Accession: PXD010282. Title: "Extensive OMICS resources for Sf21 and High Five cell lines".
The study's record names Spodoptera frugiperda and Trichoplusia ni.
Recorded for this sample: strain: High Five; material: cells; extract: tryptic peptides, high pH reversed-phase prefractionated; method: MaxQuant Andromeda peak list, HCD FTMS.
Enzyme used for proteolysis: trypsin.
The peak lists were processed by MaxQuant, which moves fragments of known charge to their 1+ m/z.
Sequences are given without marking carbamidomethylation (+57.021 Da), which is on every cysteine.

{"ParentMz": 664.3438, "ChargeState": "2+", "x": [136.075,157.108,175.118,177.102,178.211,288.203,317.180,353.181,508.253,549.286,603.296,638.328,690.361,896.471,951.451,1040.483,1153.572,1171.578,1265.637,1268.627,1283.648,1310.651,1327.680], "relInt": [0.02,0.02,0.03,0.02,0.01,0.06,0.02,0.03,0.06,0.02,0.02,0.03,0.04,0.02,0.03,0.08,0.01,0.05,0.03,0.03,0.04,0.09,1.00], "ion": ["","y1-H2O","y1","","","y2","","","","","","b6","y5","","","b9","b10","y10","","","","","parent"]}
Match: RPTPADCLELR (confidence 90%)
Molecular formula: C55H94N18O18S
Theoretical neutral mass: 1326.6714 Da
Explained intensity: 75%
Backbone bonds with an ion: 4 of 10
Protein: Kelch-like protein diablo (LOC113493712, A0A7E5VGR5)
Residues: 146-156
Species: Trichoplusia ni